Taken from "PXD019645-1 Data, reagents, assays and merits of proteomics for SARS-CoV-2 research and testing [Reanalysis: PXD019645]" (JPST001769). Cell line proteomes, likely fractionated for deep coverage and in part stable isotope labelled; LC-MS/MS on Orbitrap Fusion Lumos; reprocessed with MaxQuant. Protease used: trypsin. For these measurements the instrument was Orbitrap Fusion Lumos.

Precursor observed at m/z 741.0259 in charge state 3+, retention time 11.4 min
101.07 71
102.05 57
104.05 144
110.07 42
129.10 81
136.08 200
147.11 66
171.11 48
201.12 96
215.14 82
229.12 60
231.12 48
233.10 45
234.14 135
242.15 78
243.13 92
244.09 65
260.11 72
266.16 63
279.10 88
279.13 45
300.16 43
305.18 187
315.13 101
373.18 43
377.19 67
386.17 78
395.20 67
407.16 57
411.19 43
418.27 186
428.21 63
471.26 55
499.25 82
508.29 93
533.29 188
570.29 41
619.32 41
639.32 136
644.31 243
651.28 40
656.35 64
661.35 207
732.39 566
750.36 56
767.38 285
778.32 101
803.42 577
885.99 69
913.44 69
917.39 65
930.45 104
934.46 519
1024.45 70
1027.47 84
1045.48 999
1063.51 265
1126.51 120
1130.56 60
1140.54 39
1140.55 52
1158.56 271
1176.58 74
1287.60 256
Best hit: KHELMQYDLEMAAQDLASK
Probability correct: 99%
Modifications: none; Chemical formula: C95H153N25O32S2; Calculated mass: 2220.0555 Da; Precursor mass error: +0.2 ppm; Bonds covered: 17 of 18; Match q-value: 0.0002; Measured neutral mass: 2220.056 Da
Peaks accounted for: 147.11 (y1+); 234.14 (y2+); 305.18 (y3+); 418.27 (y4+); 533.29 (y5+); 661.35 (y6+); 732.39 (y7+); 803.42 (y8+); 934.46 (y9+); 1063.51 (y10+); 1176.58 (y11+); 266.16 (b2+); 395.20 (b3+); 508.29 (b4+); 639.32 (b5+); 767.38 (b6+); 930.45 (b7+); 1045.48 (b8+); 1158.56 (b9+); 1287.60 (b10+); 129.10 (y1-H2O+); 201.12 (y4-NH3++); 377.19 (b3-H2O+); 750.36 (b6-NH3+); 1027.47 (b8-H2O+); 1140.55 (b9-H2O+); 1130.56 (a9+); 215.14 (internal EL-CO); 229.12 (internal DL); 243.13 (internal EL); 244.09 (internal QD); 260.11 (internal MQ); 279.10 (internal YD); 300.16 (internal DLA); 315.13 (internal AQD); 386.17 (internal AAQD); 407.16 (internal QYD); 428.21 (internal AQDL); 101.07 (Q immonium); 102.05 (E immonium); 104.05 (M immonium); 110.07 (H immonium); 136.08 (Y immonium)